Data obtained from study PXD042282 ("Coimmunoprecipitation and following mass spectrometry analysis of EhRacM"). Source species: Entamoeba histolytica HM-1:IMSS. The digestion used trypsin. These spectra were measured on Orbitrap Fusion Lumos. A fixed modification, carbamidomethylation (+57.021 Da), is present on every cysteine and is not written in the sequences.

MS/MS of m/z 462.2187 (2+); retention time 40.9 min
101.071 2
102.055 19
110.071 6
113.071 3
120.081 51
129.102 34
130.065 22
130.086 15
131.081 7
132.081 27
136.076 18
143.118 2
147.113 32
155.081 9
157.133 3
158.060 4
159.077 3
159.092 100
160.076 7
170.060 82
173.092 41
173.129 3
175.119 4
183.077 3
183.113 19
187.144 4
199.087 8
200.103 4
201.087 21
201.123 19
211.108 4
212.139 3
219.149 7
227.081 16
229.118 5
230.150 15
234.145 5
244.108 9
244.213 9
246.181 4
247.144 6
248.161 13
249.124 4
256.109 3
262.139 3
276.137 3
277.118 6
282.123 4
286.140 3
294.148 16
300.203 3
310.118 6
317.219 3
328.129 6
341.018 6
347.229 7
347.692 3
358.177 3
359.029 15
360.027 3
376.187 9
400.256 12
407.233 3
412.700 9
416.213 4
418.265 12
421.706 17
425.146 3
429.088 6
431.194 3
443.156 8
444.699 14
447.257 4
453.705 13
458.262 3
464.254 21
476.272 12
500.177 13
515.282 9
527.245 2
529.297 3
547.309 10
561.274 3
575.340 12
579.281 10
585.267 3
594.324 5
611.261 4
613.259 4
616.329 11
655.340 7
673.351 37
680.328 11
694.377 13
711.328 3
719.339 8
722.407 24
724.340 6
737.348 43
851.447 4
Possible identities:
1. WGTDGLM[+15.9949]K (99%)
Modifications: oxidation on M7 | Monoisotopic mass: 922.4219 Da | Precursor mass error: +1.1 ppm | Explained intensity: 36% | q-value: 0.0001 | Protein: UDP-glucose:glycoprotein glucosyltransferase, putative (EHI_015280, C4M0W6) | Protein positions: 449-456 | Organism: Entamoeba histolytica | Precursor neutral mass: 922.423 Da | Order taken from the database: none
Marked peaks:
147.113  y(1)
294.148  y(2)
407.233  y(3)
464.254  y(4)
579.281  y(5)
680.328  y(6)
737.348  y(7)
244.108  b(2)
129.102  y(1)-H2O
130.086  y(1)-NH3
230.150  y(2)-CH4SO
276.137  y(2)-H2O
277.118  y(2)-NH3
400.256  y(4)-CH4SO
515.282  y(5)-CH4SO
561.274  y(5)-H2O
616.329  y(6)-CH4SO
673.351  y(7)-CH4SO
719.339  y(7)-H2O
453.705  parent-NH3²⁺
286.140  DGL internal
159.092  Imm-W